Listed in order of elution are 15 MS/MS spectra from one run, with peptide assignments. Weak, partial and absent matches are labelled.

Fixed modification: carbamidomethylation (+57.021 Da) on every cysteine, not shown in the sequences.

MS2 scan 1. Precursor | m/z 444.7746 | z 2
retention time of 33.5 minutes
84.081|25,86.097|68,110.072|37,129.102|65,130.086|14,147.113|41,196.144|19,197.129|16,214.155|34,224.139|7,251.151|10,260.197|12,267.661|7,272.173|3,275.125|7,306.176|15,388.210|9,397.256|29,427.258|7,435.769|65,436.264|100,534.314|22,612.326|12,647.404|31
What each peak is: 436.264 prec-NH3++; 86.097 immonium L/I; 129.102 y(1)-H2O; 435.769 prec-H2O++; 147.113 y(1); 110.072 immonium H; 214.155 a(2); 647.404 y(5); 397.256 y(3); 84.081 immonium K-NH3; 534.314 y(4); 306.176 b(5)-H2O++; 130.086 y(1)-NH3; 612.326 b(5)-NH3; 260.197 y(2); 251.151 internal IH; 388.210 internal IHH; 224.139 b(2)-H2O; 267.661 y(4)++; 275.125 internal HH
Best candidate: QIIHHLK
Estimated confidence: 95%
Alternative assignments: n/a
Modified residues: none

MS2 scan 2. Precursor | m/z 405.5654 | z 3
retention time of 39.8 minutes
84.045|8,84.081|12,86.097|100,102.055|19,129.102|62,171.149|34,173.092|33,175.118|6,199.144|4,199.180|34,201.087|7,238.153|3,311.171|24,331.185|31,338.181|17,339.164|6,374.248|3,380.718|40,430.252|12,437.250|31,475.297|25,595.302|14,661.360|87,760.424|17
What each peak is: 661.360 y(6); 380.718 y(7)++; 171.149 internal VV-CO; 173.092 internal TA; 437.250 b(5)-H2O; 331.185 y(6)++; 475.297 y(4); 102.055 immonium E; 760.424 y(7); 338.181 b(4)-H2O; 430.252 y(8)++; 84.081 immonium K-NH3; 84.045 immonium E-H2O; 339.164 b(4)-NH3; 175.118 y(1); 199.144 internal VV; 374.248 y(3); 238.153 y(4)++
Best candidate: QGAVVVGETAKR
Estimated confidence: 99%
Alternative assignments: n/a
Modified residues: none; Protein: Probable proton/glutamate-aspartate symporter (gltP, Q88RJ2); Position in protein: 431-442

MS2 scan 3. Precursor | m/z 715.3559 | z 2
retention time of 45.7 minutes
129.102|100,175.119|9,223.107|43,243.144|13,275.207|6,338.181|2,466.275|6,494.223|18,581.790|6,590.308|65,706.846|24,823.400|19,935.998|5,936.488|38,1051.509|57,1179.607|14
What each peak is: 590.308 y(9)++; 1051.509 y(8); 223.107 a(2); 936.488 y(7); 706.846 prec-NH3++; 823.400 y(6); 494.223 b(4); 1179.607 y(9); 175.119 y(1); 466.275 y(3); 581.790 y(9)-NH3++; 338.181 y(2)
Best candidate: SYKDLNNEKYR
Estimated confidence: 99%
Alternative assignments: n/a
Modified residues: none; Protein: Amino acid ABC transporter, periplasmic amino acid-binding protein (PP_5024, Q88D05); Position in protein: 136-146

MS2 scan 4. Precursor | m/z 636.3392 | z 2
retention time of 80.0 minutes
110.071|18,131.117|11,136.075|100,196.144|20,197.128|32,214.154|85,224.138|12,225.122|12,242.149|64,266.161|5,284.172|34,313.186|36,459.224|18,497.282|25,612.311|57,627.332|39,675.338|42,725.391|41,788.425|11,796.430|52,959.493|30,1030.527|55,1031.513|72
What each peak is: no ion series assigned
Best candidate: no confident match

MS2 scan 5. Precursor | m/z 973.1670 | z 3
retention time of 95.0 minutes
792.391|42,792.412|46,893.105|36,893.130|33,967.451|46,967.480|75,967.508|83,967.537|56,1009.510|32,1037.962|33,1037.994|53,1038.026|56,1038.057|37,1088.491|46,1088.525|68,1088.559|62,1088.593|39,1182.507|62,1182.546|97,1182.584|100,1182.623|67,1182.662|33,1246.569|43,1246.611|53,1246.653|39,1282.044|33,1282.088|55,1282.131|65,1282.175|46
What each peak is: 1182.584 y(23)++; 967.508 prec-NH3+++; 1282.131 y(25)++; 1088.559 y(21)++; 1038.026 y(20)++; 1246.611 y(24)++; 792.412 y(15)++; 1009.510 y(19)++
Best candidate: KLLAQGMTGPEAHPLSRPSQVEGEAASR
Estimated confidence: 90%
Alternative assignments: n/a
Modified residues: none

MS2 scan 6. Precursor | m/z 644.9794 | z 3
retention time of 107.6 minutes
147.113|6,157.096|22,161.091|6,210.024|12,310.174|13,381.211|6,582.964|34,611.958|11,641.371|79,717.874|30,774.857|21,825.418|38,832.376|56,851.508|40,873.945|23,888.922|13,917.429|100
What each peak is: 917.429 y(16)++; 832.376 y(14)++; 157.096 b(2); 774.857 y(13)++; 310.174 y(2); 888.922 y(15)++; 611.958 y(16)+++; 381.211 y(3); 147.113 y(1)
Best candidate: VGLDCWHEAKEAGVAYK
Estimated confidence: 90%
Alternative assignments: n/a
Modified residues: only the fixed ones; Protein: Cytochrome bo(3) ubiquinol oxidase subunit 1 (cyoB, Q88PN6); Position in protein: 559-575

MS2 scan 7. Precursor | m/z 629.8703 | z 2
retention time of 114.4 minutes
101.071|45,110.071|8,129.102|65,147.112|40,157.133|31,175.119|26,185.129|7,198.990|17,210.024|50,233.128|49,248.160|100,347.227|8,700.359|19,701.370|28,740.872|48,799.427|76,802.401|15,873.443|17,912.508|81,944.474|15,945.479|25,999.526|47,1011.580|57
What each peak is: 248.160 y(2); 912.508 b(8); 799.427 b(7); 129.102 y(1)-H2O; 1011.580 b(9); 147.112 y(1); 700.359 b(6); 347.227 y(3)
Best candidate: RTDLDVVLVTK
Estimated confidence: 99%
Alternative assignments: n/a
Modified residues: none; Protein: PhoH family protein (PP_1291, Q88NC1); Position in protein: 132-142

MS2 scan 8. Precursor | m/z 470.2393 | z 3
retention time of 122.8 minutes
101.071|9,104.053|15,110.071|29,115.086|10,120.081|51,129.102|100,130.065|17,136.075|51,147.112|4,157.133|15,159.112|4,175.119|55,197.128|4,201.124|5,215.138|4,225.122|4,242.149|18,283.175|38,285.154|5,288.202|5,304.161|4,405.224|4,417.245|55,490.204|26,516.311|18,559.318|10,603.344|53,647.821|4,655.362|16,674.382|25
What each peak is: 175.119 y(1); 417.245 y(3); 603.344 y(5); 136.075 immonium Y; 674.382 y(6); 516.311 y(4); 201.124 b(2); 304.161 y(2)
Best candidate: LSNEGYAASVLER
Estimated confidence: 99%
Alternative assignments: n/a
Modified residues: none; Protein: Glycosyl transferase, group 2 family protein (PP_1793, Q88LY3); Position in protein: 49-61

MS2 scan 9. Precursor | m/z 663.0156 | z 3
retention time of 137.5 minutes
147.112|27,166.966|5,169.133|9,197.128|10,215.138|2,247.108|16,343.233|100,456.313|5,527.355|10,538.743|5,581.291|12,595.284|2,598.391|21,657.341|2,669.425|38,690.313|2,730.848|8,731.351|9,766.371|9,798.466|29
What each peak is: 343.233 y(3); 669.425 y(7); 798.466 y(8); 147.112 y(1); 598.391 y(6); 247.108 a(2); 527.355 y(5); 197.128 internal PV; 766.371 b(14)++; 731.351 b(13)++ M+1; 169.133 internal PV-CO; 730.848 b(13)++; 538.743 b(9)++; 456.313 y(4); 657.341 prec-NH3+++; 690.313 b(6); 595.284 b(10)++
Best candidate: (pyro)-QYADKTKEELEAAAIPVK
Estimated confidence: 99%
Alternative assignments: n/a
Modified residues: cyclisation to pyroglutamate on the N-terminus; Protein: Lysine--tRNA ligase (lysS, Q88MS3); Position in protein: 52-69

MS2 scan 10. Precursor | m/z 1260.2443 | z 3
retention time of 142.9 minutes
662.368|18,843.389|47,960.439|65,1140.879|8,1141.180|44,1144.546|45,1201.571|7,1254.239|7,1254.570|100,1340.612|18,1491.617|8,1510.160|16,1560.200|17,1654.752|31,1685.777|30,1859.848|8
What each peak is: 1254.570 prec-NH3+++; 960.439 y(17)++; 843.389 y(15)++; 1144.546 y(21)++; 1685.777 y(15); 662.368 y(6); 1340.612 y(24)++; 1560.200 y(28)++; 1859.848 b(18); 1491.617 b(14); 1201.571 y(22)++; 1254.239 prec-H2O+++
Best candidate: TAADLGMTNSHFMNPTGLPHPEHYSSAHDMATLAR
Estimated confidence: 60%
Alternative assignments: another sequence or form 40%

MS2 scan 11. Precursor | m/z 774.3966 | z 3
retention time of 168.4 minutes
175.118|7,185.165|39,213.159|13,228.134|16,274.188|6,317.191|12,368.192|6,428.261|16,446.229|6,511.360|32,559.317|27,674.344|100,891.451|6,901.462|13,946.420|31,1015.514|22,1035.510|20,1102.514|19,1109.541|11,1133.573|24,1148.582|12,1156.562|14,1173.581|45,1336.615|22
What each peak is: 674.344 y(6); 1173.581 y(11); 185.165 internal LV-CO; 511.360 b(5); 559.317 y(5); 1015.514 y(9); 1035.510 b(9); 228.134 internal QV; 1156.562 y(11)-NH3; 213.159 internal LV; 901.462 y(8); 317.191 y(3); 1148.582 b(10); 175.118 y(1); 446.229 y(4)
Best candidate: KLVAVGCFCIGTNQVDLEAAR
Estimated confidence: 99%
Alternative assignments: n/a
Modified residues: only the fixed ones; Protein: D-3-phosphoglycerate dehydrogenase (serA, Q88CM5); Position in protein: 75-95

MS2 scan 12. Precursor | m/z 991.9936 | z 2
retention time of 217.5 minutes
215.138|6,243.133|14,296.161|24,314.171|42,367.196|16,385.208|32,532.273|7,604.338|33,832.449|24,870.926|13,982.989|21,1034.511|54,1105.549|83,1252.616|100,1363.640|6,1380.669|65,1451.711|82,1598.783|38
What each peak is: 1252.616 y(11); 1105.549 y(10); 1451.711 y(13); 1380.669 y(12); 1034.511 y(9); 314.171 b(3); 1598.783 y(14); 604.338 y(5); 385.208 b(4); 832.449 y(7); 296.161 b(3)-H2O; 982.989 prec-H2O++; 367.196 b(4)-H2O; 243.133 b(2); 870.926 y(16)++; 532.273 b(5); 1363.640 y(12)-NH3; 215.138 a(2)
Best candidate: ELAAFAQFASDLDEATRK
Estimated confidence: 99%
Alternative assignments: n/a
Modified residues: none; Protein: ATP synthase subunit alpha (atpA, Q88BX2); Position in protein: 403-420

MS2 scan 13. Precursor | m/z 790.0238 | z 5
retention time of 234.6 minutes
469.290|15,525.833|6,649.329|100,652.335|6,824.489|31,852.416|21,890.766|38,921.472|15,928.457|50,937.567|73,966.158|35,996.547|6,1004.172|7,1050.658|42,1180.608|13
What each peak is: 649.329 y(5); 937.567 b(9); 928.457 y(25)+++; 1050.658 b(10); 890.766 y(24)+++; 966.158 y(26)+++; 824.489 b(8); 852.416 y(23)+++; 469.290 b(9)++; 921.472 y(16)++; 1180.608 y(10); 525.833 b(10)++; 996.547 b(19)++; 652.335 y(17)+++
Best candidate: TSTPKPLVLIILDGFGHSDIPEHNAIFAANKPVYDR
Estimated confidence: 90%
Alternative assignments: n/a
Modified residues: none; Protein: 2,3-bisphosphoglycerate-independent phosphoglycerate mutase (gpmI, Q88CX4); Position in protein: 2-37

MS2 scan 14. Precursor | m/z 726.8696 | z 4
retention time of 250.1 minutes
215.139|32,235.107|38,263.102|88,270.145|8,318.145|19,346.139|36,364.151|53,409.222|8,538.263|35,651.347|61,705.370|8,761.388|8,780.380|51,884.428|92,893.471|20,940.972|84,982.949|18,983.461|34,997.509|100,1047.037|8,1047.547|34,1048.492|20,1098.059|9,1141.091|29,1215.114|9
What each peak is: 997.509 y(16)++; 884.428 y(14)++; 263.102 b(2); 940.972 y(15)++; 364.151 b(3); 235.107 a(2); 346.139 b(3)-H2O; 215.139 internal TL; 1141.091 y(19)++; 1047.037 y(17)++; 761.388 y(12)-H2O++
Best candidate: FDTLFSTVLINNMGKESEEFKWLR
Estimated confidence: 90%
Alternative assignments: n/a
Modified residues: none; Protein: Protein OrfX2/OrfX3/P47 domain-containing protein (PP_2006, Q88LC9); Position in protein: 224-247

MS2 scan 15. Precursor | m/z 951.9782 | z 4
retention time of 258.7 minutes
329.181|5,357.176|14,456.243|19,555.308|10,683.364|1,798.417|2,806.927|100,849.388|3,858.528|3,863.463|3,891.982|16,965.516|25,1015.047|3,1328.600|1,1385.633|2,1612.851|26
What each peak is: 806.927 y(14)++; 1612.851 y(14); 965.516 y(17)++; 456.243 b(5); 891.982 y(16)++; 357.176 b(4); 555.308 b(6); 329.181 a(4); 858.528 y(7); 1015.047 y(18)++; 863.463 y(15)++; 798.417 y(14)-NH3++; 1385.633 b(13); 683.364 b(7); 1328.600 b(12)
Best candidate: AADVVVQCLENEGVEYVFGIPGEENLDLLESLRK
Estimated confidence: 90%
Alternative assignments: n/a
Modified residues: only the fixed ones; Protein: Acetolactate synthase (PP_1157, Q877U6); Position in protein: 4-37

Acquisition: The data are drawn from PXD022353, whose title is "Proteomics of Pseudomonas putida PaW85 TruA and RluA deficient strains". The origin of the sample is Pseudomonas putida KT2440. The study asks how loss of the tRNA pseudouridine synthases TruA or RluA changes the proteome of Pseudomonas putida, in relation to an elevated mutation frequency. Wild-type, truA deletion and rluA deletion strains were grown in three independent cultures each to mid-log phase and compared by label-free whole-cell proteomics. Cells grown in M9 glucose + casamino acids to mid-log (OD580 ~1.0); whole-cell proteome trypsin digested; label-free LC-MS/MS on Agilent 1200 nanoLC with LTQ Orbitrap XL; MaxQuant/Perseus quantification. Sample conditions: strain: PaW85 (KT2440 isogenic); material: whole cells; genotype: rluA deletion; medium: M9 glucose + casamino acids; time: mid-log phase. Peptides were generated by digestion with trypsin. The measurements were made on LTQ Orbitrap XL.